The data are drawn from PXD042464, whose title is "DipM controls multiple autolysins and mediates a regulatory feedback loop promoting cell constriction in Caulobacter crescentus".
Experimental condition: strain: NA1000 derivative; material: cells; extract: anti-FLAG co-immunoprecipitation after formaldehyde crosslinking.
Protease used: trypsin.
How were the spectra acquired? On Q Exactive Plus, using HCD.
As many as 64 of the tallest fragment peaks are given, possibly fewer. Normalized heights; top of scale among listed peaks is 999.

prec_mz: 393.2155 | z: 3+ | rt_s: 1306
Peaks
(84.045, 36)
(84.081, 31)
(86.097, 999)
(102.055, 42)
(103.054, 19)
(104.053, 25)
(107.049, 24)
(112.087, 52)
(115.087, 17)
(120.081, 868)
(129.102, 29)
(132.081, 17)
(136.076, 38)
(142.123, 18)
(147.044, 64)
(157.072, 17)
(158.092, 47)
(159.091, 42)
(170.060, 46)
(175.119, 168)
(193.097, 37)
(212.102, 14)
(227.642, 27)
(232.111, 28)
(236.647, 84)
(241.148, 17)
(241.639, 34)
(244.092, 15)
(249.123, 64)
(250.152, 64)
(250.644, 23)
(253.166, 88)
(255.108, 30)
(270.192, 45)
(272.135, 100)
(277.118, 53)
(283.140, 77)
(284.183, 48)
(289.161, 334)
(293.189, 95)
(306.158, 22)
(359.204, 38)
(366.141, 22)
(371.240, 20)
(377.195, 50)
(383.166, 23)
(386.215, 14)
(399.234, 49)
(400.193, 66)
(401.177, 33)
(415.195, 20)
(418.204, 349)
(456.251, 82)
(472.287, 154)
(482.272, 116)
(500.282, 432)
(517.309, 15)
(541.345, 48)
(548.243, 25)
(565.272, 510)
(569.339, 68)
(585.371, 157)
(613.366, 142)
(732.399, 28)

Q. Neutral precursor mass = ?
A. Subtract 1.00728 from the m/z and multiply the result by 3: 1176.625 Da.

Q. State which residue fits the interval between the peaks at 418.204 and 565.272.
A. With a residue mass of 147.068, phenylalanine (F) matches the gap of 147.068.

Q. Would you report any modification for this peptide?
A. No modifications to list.

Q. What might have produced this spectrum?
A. IRETIFENR
Assignment confidence: very high, 99%

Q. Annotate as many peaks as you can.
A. imm. E-18 (84.045), imm. L/I (86.097), imm. E (102.055), imm. R-17 (112.087), imm. F (120.081), y1-17 (158.092), y1 (175.119), b4-18^2 (241.639), internal EN (244.092), internal FE-28 (249.123), b4^2 (250.644), b2-17 (253.166), b2 (270.192), y2-17 (272.135), internal FE (277.118), y4^2 (283.140), y2 (289.161), a3 (371.240), b3 (399.234), y3-18 (400.193), y3-17 (401.177), y3 (418.204), a4 (472.287), b4-18 (482.272), b4 (500.282), y4-17 (548.243), y4 (565.272), a5 (585.371), b5 (613.366)